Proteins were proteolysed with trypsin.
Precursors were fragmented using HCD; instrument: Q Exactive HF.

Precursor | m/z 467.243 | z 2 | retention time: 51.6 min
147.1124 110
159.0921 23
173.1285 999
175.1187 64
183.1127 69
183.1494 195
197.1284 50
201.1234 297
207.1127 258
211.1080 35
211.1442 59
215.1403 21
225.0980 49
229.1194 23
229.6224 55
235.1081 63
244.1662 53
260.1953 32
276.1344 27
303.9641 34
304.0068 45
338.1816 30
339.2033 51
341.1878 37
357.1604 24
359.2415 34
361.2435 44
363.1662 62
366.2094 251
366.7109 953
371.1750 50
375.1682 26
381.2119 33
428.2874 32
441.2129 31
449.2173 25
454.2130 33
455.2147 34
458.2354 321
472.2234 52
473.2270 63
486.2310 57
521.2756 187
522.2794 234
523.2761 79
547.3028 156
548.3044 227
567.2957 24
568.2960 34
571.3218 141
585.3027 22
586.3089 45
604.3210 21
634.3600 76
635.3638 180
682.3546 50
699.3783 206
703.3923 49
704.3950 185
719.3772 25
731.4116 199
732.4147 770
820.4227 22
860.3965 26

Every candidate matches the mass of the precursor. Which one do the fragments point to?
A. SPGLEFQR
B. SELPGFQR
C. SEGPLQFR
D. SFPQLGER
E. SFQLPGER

Choice E, SFQLPGER. The number of matched b and y ions is 1 for A, 2 for B, 1 for C, 3 for D and 7 for E.

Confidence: 95%
Identified fragments: 175.1187 is y1, 207.1127 is a2, 229.6224 is y4^2, 235.1081 is b2, 341.1878 is y6-18^2, 363.1662 is b3, 441.2129 is y4-17, 458.2354 is y4, 571.3218 is y5, 682.3546 is y6-17, 699.3783 is y6